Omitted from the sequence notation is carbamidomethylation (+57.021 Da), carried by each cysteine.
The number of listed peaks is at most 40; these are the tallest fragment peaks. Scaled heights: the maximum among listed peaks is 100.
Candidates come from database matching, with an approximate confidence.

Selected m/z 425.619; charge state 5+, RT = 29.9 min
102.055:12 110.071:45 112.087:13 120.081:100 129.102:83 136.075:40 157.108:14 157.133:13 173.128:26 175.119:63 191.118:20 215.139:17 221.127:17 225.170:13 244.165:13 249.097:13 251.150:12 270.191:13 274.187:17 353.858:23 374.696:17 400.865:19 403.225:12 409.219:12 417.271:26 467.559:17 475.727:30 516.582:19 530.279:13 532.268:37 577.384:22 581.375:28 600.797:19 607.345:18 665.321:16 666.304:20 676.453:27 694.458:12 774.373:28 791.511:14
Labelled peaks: y1 175.119, y5^2 374.696, y7^2 475.727, y8^2 532.268, y9^2 600.797, y9^3 400.865, y10^2 665.321, y11^3 467.559, y12^2 774.373, y12^3 516.582, y1-H2O 157.108, a2 221.127, int(HI) 251.150, imm. E 102.055, imm. H 110.071, imm. R-NH3 112.087, imm. F 120.081
Possible sequences:
  TFKTVFAEHISDECKRR, probability 99%
Modifications: only the fixed ones; Chemical formula: C92H146N28O28S; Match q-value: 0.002; Protein match: Large ribosomal subunit protein uL3 (RPL3, P39023); Precursor neutral mass: 2123.059 Da; Order not fixed by the main ion series: T1-V5, S11-D12, E13-R16

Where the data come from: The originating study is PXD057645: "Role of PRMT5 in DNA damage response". Sample: Homo sapiens. enzyme=trypsin. Precursors were fragmented using HCD; instrument: Orbitrap Exploris 240.